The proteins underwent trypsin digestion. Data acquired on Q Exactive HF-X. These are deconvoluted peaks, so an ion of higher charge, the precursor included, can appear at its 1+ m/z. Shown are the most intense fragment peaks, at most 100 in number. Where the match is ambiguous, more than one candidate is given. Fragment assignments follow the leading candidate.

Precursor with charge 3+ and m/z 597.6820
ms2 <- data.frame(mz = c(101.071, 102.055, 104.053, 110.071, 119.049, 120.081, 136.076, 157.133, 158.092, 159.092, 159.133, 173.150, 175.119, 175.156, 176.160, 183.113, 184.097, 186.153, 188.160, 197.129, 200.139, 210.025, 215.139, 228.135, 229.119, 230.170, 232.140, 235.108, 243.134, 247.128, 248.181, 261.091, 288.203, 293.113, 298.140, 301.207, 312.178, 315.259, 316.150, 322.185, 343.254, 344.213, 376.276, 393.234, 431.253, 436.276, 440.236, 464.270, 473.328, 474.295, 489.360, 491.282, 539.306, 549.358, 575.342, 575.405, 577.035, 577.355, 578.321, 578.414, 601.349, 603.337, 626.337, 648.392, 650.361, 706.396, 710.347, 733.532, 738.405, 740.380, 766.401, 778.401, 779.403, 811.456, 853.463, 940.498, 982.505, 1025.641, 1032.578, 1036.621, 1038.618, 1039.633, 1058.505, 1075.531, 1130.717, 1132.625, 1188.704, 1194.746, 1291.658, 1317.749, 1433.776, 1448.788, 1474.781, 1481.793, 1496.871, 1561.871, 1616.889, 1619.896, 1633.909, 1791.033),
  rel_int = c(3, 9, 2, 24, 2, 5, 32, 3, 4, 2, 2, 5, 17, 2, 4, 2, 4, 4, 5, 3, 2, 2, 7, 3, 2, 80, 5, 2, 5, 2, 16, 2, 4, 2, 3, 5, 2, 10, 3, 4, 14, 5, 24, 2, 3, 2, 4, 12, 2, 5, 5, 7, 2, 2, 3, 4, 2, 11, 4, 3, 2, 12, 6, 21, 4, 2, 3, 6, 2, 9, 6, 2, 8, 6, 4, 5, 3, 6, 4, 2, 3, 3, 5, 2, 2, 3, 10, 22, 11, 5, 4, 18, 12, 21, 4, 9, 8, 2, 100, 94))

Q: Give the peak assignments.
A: y1 +K(+229.16) (376.276), y2 +K(+229.16) (733.532), y4 +YE (1025.641), y5 +Y (1188.704), y6 +E (1317.749), y7 +M (1448.788), b1 +(+229.16)-I (343.254), b2 +M (474.295), b3 +E (603.337), b4 +Y (766.401), b6 +YE (1058.505), a1 (315.259), a3 (575.342), a4 (738.405), parent (1791.033), immonium E (102.055), immonium M (104.053), immonium Y (136.076), cleaved tag (230.170)

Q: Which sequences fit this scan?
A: (+229.16)-IMEYYEK(+229.16)K(+229.16) [confident, 99%]